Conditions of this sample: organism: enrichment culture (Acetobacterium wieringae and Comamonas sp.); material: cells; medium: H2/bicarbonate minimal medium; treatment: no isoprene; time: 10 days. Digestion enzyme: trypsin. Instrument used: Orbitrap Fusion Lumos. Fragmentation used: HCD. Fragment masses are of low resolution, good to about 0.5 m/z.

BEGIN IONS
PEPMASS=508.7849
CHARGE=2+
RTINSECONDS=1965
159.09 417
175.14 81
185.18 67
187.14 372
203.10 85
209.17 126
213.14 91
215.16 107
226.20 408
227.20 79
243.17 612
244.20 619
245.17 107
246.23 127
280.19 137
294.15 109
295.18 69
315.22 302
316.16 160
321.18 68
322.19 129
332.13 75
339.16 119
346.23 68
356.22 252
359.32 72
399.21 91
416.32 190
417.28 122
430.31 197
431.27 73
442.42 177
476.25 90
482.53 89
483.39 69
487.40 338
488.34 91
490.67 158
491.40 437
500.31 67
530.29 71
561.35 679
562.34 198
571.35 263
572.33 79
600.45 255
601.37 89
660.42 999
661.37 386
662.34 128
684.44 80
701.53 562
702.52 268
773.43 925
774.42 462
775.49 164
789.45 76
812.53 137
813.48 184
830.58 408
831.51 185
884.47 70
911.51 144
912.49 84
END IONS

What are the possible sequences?
DAETLAGIVK
Certainty: almost certain
Also possible: none close

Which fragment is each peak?
159.09: a2, 187.14: b2, 244.20: y5^2+, 246.23: y2, 316.16: b3, 359.32: y3, 399.21: b4-H2O, 416.32: y4, 487.40: y5, 488.34: y5 isotope, 530.29: b5, 600.45: y6, 701.53: y7, 702.52: y7 isotope, 812.53: y8-H2O, 813.48: y8-NH3, 830.58: y8, 831.51: y8 isotope, 884.47: y9-NH3

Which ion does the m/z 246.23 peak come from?
The identity of the m/z 246.23 peak is y2: the last 2 residues (VK), charge 1+.